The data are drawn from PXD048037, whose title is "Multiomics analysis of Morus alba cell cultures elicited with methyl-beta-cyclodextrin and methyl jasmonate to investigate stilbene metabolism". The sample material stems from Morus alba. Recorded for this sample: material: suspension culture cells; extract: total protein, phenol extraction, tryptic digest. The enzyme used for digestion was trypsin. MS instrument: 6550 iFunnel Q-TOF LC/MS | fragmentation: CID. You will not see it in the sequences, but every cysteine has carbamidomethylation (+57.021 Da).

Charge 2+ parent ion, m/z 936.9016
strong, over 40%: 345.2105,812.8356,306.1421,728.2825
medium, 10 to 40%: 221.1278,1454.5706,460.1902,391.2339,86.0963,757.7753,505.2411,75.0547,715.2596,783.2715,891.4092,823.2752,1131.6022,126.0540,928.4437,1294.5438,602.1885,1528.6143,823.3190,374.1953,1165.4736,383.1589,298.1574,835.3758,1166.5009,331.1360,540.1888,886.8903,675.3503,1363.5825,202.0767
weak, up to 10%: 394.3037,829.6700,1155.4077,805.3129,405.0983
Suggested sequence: TFGLCEDSQCVACPTK
Confidence in the match: 99%
PTMs: only the fixed ones | Chemical formula: C76H121N21O28S3 | Calculated monoisotopic mass: 1871.7852 Da | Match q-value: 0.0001 | Observed mass: 1871.789 Da | Order not fixed by the main ion series: T1-F2, S8-Q9, V11-A12, P14-K16
Marked peaks: 86.10 (imm(L/I)) | 221.13 (a2) | 306.14 (b3) | 345.21 (y3) | 505.24 (y4) | 675.35 (y6) | 805.31 (b7-H2O) | 812.84 (y14(2+)) | 823.32 (b7) | 835.38 (y7) | 1165.47 (y10) | 1294.54 (y11) | 1454.57 (y12) | 1528.61 (b13)